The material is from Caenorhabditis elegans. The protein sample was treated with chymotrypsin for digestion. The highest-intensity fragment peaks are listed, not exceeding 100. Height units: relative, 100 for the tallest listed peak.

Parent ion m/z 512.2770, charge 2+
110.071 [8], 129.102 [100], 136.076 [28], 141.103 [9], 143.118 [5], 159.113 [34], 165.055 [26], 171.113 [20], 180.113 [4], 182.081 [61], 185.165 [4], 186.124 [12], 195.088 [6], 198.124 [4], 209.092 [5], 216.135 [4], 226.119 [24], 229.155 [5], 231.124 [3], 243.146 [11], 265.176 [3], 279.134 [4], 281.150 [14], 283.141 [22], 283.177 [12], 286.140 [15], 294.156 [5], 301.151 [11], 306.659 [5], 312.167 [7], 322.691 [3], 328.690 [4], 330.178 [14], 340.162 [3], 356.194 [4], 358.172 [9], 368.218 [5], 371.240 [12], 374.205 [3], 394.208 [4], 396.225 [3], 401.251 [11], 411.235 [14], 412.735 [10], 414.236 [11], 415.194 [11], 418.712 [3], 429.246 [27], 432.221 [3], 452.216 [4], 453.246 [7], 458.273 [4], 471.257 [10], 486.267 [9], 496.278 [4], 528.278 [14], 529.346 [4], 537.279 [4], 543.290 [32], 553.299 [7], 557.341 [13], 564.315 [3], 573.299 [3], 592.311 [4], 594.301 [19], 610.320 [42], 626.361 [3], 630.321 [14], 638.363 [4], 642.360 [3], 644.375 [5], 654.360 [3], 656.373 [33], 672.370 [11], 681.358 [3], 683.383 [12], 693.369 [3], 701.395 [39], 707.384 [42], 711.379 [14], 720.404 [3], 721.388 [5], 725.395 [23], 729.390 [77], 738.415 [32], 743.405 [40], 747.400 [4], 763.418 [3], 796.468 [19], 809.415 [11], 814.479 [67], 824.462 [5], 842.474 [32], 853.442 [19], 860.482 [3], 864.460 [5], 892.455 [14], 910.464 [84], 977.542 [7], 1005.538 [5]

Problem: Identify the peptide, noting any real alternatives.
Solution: IGDKGGKSVY, probability 99%

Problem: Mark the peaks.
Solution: 136.08 (imm. Y), 143.12 (a2), 171.11 (b2), 182.08 (y1), 243.15 (int KGG), 281.15 (y2), 286.14 (b3), 301.15 (int GDK), 328.69 (b7^2), 330.18 (int GGKS), 358.17 (int GDKG), 371.24 (int KGGK), 396.23 (b4-18), 412.74 (b9-18^2), 414.24 (b4), 418.71 (y8-17^2), 453.25 (b5-18), 471.26 (b5), 496.28 (y4), 528.28 (b6), 553.30 (y5), 592.31 (y6-18), 610.32 (y6), 638.36 (b7-18), 656.37 (b7), 720.40 (y7-18), 721.39 (y7-17), 725.40 (b8-18), 738.42 (y7), 743.41 (b8), 814.48 (a9), 824.46 (b9-18), 842.47 (b9), 853.44 (y8), 892.46 (y9-18), 910.46 (y9)

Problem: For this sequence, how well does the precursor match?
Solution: Calculation gives m/z 512.2771, hence an error of -0.2 ppm.

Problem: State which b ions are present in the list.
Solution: b2, b3, b4, b5, b6, b7, b8 and b9.